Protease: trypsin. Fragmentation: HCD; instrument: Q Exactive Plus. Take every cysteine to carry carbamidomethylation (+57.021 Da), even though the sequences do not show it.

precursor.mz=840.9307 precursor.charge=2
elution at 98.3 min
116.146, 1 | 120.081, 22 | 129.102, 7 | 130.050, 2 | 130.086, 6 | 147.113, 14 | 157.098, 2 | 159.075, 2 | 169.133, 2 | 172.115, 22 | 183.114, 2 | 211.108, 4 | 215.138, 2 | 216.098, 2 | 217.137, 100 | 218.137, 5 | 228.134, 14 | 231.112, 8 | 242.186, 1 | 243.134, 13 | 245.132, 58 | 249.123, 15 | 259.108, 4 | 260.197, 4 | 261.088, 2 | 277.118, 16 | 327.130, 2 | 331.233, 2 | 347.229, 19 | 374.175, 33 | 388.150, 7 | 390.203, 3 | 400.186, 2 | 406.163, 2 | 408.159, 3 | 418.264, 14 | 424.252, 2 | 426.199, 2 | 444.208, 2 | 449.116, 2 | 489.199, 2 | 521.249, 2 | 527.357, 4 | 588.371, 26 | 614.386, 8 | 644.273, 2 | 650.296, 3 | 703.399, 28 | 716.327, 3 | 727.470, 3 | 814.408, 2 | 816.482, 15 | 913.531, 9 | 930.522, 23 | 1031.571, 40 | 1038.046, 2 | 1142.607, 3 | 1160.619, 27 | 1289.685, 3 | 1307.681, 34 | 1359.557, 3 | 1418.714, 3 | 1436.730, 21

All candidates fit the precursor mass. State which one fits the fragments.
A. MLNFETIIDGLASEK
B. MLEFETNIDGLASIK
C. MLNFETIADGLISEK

Option B. The counts of b and y ions that match are 3 for A, 15 for B and 3 for C.

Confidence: 99%
Matched peaks: 120.081: imm. F | 129.102: y_1-H2O | 130.086: y_1-NH3 | 147.113: y_1 | 159.075: internal-AS | 215.138: internal-LE-CO | 216.098: internal-TN | 217.137: a_2 | 242.186: y_2-H2O | 243.134: internal-LE | 245.132: b_2 | 249.123: internal-EF-CO | 259.108: internal-EF-H2O | 260.197: y_2 | 277.118: internal-EF | 347.229: y_3 | 374.175: b_3 | 388.150: internal-EFE-H2O | 390.203: internal-LEF | 400.186: internal-NIDG | 406.163: internal-EFE | 418.264: y_4 | 444.208: internal-TNID | 521.249: b_4 | 588.371: y_6 | 703.399: y_7 | 816.482: y_8 | 930.522: y_9 | 1031.571: y_10 | 1142.607: y_11-H2O | 1160.619: y_11 | 1289.685: y_12-H2O | 1307.681: y_12 | 1418.714: y_13-H2O | 1436.730: y_13
Likely also present: VGAQNMHFEESGAFTGEISPVALK (3+), giving 157.098: b_2 | 228.134: b_3 | 331.233: y_3 | 527.357: y_5 | 614.386: y_6 | 727.470: y_7 | 913.531: y_9